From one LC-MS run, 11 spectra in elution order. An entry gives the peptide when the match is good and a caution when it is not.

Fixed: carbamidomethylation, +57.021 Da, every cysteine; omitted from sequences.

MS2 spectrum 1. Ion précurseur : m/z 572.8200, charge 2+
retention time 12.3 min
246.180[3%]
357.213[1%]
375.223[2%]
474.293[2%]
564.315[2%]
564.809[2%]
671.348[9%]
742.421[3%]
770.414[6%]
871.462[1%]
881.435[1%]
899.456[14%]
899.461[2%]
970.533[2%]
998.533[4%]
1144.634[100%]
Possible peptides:
  RVGGATEVEVK - 90%
Modifications: none | Cleavages seen: 4 of 10 | Protein: Chaperonin GroEL (groEL, P0CB35)
Explained peaks:
ion	m/z
y_2	246.180
y_3	375.223
y_4	474.293
b_7	671.348
b_8	770.414
b_9	899.456
b_10	998.533
y_3-H2O	357.213
a_8	742.421
a_9	871.462
a_10	970.533
precursor	1144.634

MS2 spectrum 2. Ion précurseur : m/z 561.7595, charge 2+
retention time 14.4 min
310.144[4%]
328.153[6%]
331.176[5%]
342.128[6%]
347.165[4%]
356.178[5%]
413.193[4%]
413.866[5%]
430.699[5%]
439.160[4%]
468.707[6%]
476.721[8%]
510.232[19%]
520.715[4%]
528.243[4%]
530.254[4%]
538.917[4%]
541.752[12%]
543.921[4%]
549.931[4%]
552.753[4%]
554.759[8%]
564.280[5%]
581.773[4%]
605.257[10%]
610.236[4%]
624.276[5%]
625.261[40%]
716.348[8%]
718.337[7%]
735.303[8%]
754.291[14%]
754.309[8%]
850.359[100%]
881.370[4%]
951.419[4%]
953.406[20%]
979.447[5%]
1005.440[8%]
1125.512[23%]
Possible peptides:
  AVTPENYDGR isolated at M+1 - 35%
Explained peaks:
ion	m/z
y_3	347.165
y_4	510.232
y_5	624.276
y_8	951.419
y_6-H2O	735.303
precursor-NH3(2+)	552.753
internal-TPE	328.153

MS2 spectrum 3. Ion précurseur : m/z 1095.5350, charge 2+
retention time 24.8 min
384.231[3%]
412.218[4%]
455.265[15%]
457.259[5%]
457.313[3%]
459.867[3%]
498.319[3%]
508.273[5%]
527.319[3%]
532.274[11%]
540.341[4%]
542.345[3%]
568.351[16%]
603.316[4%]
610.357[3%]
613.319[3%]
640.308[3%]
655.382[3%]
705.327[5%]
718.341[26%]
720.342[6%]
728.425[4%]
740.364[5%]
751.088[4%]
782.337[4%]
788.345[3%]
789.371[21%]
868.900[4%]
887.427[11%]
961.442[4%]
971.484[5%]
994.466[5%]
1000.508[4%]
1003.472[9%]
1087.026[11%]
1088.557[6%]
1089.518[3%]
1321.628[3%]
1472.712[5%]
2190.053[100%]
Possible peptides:
  IAQAALSTDGSSEAVAN[+0.9840]ANVDGK - 90%
Modifications: deamidation on N17 | Cleavages seen: 9 of 22 | Protein: Elongation factor Ts (tsf, Q57CX8)
Explained peaks:
ion	m/z
y_5	532.274
y_6	603.316
y_7	718.341
y_8	789.371
y_21(2+)	1003.472
b_4	384.231
b_5	455.265
b_6	568.351
b_7	655.382
b_16	1472.712
y_21-H2O(2+)	994.466
precursor-NH3(2+)	1087.026
precursor	2190.053

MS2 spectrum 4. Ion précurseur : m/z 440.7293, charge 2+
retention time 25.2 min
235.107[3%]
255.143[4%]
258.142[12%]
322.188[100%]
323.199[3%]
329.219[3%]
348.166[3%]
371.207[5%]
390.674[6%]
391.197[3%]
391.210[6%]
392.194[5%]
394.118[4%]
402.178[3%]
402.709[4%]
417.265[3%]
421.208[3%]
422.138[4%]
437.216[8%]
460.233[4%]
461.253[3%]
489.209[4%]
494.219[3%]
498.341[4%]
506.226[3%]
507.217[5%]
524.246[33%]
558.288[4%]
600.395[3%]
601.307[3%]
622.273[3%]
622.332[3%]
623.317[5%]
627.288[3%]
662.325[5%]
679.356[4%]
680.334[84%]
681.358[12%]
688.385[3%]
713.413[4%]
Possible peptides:
  SIGVSN[+0.9840]FR - 99%
Modifications: deamidation on N6 | Cleavages seen: 5 of 7 | Protein: Oxidoreductase, aldo/keto reductase family (BruAb2_0178, Q579R2)
Explained peaks:
ion	m/z
y_2	322.188
y_3	437.216
y_4	524.246
y_5	623.317
y_6	680.334
b_3	258.142
y_4-NH3	507.217
y_6-H2O	662.325

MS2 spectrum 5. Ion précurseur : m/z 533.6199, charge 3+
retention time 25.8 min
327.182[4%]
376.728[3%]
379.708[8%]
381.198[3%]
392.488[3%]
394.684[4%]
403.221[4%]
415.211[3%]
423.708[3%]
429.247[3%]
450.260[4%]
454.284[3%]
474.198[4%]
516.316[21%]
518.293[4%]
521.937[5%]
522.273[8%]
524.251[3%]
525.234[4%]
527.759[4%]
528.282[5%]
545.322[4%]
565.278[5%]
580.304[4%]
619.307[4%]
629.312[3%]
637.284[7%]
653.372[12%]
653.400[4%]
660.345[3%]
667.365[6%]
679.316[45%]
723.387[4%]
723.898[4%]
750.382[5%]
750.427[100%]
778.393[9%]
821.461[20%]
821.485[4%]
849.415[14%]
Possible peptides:
  HQALDNVAPHIEVR - 99%
Modifications: none | Cleavages seen: 7 of 13 | Protein: Small ribosomal subunit protein uS7 (rpsG, Q57CQ4)
Explained peaks:
ion	m/z
y_4	516.316
y_5	653.372
y_6	750.427
y_7	821.461
y_12(2+)	667.365
b_5	565.278
b_6	679.316
b_7	778.393
b_8	849.415

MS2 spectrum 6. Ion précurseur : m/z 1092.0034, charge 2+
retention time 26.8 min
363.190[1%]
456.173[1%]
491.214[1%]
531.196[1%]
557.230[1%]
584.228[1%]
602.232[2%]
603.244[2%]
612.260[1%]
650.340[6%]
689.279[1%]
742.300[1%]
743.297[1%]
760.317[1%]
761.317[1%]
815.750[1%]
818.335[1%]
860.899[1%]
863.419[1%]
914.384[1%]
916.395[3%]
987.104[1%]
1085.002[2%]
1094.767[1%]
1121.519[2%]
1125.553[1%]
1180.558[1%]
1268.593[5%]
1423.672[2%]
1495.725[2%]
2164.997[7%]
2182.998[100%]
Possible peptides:
  SQADEASAGVSGN[+0.9840]SGTISSLESK - 80%
Explained peaks:
ion	m/z
y_3	363.190
y_6	650.340
y_12	1180.558
y_15	1423.672
b_5	531.196
b_6	602.232
b_7	689.279
b_8	760.317
b_10	916.395
b_6-H2O	584.228
b_8-H2O	742.300
b_8-NH3	743.297

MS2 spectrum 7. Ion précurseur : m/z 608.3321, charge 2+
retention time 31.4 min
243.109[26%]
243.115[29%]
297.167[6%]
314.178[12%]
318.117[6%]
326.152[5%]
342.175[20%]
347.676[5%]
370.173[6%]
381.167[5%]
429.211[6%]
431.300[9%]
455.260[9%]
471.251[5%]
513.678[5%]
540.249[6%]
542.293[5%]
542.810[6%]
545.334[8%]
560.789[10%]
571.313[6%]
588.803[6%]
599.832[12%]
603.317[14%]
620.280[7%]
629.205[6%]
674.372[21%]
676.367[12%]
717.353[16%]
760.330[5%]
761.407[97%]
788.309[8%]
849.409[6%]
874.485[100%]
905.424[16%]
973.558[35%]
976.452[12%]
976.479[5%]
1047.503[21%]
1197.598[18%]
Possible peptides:
  GGQVISEDLGIK - 90%
Modifications: none | Cleavages seen: 5 of 11 | Protein: Chaperonin GroEL (groEL, P0CB35)
Explained peaks:
ion	m/z
y_5	545.334
y_6	674.372
y_7	761.407
y_8	874.485
y_9	973.558
b_3	243.109
b_4	342.175
b_5	455.260
b_6	542.293
y_11-NH3(2+)	571.313

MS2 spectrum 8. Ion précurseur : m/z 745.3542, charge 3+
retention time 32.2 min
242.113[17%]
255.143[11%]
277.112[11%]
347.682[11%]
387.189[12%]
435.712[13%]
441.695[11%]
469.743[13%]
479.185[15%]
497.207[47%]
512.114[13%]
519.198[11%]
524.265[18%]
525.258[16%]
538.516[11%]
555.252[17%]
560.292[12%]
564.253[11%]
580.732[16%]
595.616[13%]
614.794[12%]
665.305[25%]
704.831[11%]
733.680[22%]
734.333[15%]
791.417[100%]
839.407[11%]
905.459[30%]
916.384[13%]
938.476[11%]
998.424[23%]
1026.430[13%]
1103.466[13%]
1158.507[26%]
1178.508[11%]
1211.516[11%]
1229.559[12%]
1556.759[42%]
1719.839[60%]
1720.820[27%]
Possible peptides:
  QAANEYGFYANVNPAVDHPR isolated at M+1 - 65%
Explained peaks:
ion	m/z
y_4	524.265
y_6(2+)	347.682
y_7	791.417
y_8	905.459
y_14	1556.759
y_15	1719.839
y_2-NH3	255.143
b_5-NH3	497.207
b_9-H2O	1026.430
b_11-H2O	1211.516

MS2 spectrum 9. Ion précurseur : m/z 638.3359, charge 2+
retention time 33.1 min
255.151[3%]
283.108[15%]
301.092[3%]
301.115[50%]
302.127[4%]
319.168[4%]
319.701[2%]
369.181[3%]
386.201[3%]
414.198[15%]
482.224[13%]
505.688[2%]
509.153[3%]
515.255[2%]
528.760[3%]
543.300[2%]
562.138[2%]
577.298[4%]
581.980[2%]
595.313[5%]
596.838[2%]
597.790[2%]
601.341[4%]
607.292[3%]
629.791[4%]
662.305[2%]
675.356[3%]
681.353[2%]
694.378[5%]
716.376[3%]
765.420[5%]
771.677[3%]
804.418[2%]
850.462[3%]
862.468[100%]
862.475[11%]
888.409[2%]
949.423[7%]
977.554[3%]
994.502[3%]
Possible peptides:
  N[+0.9840]GQIPAVIYGDK - 95%
Modifications: deamidation on N1 | Cleavages seen: 6 of 11 | Protein: Large ribosomal subunit protein bL25 (rplY, Q57BY2)
Explained peaks:
ion	m/z
y_4	482.224
y_5	595.313
y_6	694.378
y_7	765.420
y_8	862.468
b_3	301.115
b_4	414.198
b_7	681.353
y_5-H2O	577.298
y_10-H2O(2+)	543.300
b_3-H2O	283.108

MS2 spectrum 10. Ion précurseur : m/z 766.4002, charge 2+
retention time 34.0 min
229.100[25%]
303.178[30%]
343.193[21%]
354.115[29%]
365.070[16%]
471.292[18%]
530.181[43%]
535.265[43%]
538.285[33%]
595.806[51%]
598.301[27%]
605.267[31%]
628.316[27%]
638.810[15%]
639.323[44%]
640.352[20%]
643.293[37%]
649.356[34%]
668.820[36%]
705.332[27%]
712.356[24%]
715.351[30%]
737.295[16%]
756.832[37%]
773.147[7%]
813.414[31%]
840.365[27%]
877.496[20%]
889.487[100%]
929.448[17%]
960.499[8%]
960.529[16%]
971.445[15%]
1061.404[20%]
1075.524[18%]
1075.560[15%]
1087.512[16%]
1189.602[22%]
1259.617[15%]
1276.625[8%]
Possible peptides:
  AALSNN[+0.9840]AQIITMGAR - 95%
Modifications: deamidation on N6 | Cleavages seen: 7 of 14 | Protein: D-erythrulose-4-phosphate isomerase (eryI, Q9ZB26)
Explained peaks:
ion	m/z
y_3	303.178
y_5	535.265
y_8	889.487
y_9	960.529
y_10	1075.560
y_10(2+)	538.285
y_11	1189.602
y_12	1276.625
y_12(2+)	638.810
b_4	343.193
b_7	643.293
y_12-NH3	1259.617

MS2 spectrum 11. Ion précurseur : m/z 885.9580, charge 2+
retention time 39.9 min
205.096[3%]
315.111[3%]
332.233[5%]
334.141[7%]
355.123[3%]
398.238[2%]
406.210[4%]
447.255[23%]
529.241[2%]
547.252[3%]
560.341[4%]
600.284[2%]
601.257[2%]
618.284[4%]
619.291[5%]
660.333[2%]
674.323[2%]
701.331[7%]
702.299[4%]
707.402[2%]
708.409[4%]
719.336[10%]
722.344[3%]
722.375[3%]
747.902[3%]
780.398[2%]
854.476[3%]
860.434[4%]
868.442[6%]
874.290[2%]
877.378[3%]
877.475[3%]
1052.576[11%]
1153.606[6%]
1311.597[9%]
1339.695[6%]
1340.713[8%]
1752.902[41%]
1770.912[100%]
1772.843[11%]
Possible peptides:
  EFGVNATPTFFIN[+0.9840]GKK - 98%
Modifications: deamidation on N13 | Cleavages seen: 10 of 15 | Protein: Twin-arginine translocation signal domain protein (BruAb1_0518, Q57EM5)
Explained peaks:
ion	m/z
y_3	332.233
y_4	447.255
y_5	560.341
y_6	707.402
y_7	854.476
y_9	1052.576
y_14(2+)	747.902
b_3	334.141
b_5	547.252
b_6	618.284
b_7	719.336
b_5-H2O	529.241
b_6-H2O	600.284
b_6-NH3	601.257
b_7-H2O	701.331
precursor	1770.912

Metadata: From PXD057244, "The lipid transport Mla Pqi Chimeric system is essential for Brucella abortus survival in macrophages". Source organism: Brucella abortus. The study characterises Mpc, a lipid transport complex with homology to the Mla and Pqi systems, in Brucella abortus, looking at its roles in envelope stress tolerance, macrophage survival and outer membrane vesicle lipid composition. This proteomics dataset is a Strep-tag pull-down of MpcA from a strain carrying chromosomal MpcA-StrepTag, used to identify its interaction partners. Sample conditions: material: cell lysate; extract: Strep-tag affinity pull-down of MpcA (MagStrep XT beads). Protein cleavage by trypsin. The measurements were made on timsTOF Pro.